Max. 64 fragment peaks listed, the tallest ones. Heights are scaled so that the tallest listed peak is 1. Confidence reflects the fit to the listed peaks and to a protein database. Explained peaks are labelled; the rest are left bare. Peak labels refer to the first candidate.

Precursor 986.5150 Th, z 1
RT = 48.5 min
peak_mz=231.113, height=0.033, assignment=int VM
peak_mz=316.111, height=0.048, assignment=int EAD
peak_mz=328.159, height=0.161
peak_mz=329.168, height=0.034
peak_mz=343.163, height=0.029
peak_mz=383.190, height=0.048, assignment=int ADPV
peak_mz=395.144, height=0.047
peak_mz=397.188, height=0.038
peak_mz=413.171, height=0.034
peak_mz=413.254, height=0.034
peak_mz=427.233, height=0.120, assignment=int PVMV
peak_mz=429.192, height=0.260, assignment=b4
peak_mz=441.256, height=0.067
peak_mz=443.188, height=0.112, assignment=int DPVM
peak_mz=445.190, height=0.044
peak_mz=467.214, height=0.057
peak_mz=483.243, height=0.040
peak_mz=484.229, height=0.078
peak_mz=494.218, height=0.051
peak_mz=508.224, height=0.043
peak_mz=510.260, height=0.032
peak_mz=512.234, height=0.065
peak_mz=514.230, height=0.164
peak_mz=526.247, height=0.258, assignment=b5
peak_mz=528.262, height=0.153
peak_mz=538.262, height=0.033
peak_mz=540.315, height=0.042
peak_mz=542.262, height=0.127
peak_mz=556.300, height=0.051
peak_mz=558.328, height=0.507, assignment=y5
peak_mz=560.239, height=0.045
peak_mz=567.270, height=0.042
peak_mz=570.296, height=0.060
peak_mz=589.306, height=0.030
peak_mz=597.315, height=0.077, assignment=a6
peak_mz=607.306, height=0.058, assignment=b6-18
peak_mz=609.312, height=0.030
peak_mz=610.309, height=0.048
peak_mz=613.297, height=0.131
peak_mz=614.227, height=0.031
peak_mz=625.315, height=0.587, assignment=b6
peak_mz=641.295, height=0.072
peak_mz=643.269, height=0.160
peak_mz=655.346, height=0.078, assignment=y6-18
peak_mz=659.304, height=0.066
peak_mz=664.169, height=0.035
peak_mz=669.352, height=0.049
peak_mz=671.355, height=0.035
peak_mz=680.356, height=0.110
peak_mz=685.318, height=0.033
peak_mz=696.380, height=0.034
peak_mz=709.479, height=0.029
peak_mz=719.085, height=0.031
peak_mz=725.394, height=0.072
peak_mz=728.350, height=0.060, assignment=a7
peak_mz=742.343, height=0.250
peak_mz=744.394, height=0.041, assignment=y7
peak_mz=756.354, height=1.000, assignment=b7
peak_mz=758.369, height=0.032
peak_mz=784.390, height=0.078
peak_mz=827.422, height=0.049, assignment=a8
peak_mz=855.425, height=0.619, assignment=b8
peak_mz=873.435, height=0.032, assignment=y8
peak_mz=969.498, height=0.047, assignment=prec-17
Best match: IEADPVMVL
Probability: 0.99
Precursor error: -7.8 ppm; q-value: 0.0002; Protein match: Protein SCAI (SCAI, Q8N9R8); Residues: 235-243; Measured neutral mass: 985.508 Da; Order not shown by the fragments: A3-D4

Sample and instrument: Biological source: Homo sapiens. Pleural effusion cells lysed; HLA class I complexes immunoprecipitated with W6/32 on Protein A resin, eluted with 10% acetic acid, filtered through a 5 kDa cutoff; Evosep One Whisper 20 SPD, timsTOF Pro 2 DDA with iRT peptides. Experimental condition: material: pleural effusion cells; clinical group: epithelioid malignant pleural mesothelioma; extract: HLA class I peptides (W6/32 immunoprecipitation). The peptides were not produced by a protease digestion step. Instrument for these spectra: Bruker Daltonics timsTOF series.